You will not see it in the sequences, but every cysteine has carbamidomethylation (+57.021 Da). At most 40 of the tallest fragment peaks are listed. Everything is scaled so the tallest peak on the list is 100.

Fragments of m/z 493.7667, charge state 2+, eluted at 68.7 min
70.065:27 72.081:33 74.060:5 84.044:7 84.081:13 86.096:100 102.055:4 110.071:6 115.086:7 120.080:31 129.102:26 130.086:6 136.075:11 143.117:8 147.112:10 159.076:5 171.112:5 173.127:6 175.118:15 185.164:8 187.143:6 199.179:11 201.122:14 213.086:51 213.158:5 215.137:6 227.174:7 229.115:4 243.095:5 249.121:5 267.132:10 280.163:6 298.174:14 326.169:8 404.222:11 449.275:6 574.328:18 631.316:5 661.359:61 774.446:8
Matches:
1. (+26)-ADLSGITGAR | 85%
2. another sequence or form | 15%
Calculated mass: 985.5193 Da | Precursor error: -0.4 ppm | Bond coverage: 5 of 9 | From protein: Alpha-1-antichymotrypsin (SERPINA3, P01011) | Protein positions: 341-350
Ions assigned: 175.118: y1 +R; 404.222: y4 +TGA; 574.328: y6 +GI; 661.359: y7 +S; 774.446: y8 +L; 213.086: b2 +(+26)-AD; 326.169: b3 +L; 70.065: a1; 298.174: a3; 143.117: int(GI-CO); 159.076: int(TG); 171.112: int(GI); 173.127: int(LS-CO); 187.143: int(IT-CO); 201.122: int(LS); 215.137: int(IT); 229.115: int(DL); 74.060: imm. T; 86.096: imm. L/I

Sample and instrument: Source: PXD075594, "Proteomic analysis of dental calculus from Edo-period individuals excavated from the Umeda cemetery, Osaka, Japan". The sample analysed here came from Homo sapiens. Experimental condition: material: dental calculus (archaeological). Protein digestion was performed with trypsin. Mass spectrometer Q Exactive Plus, fragmentation HCD.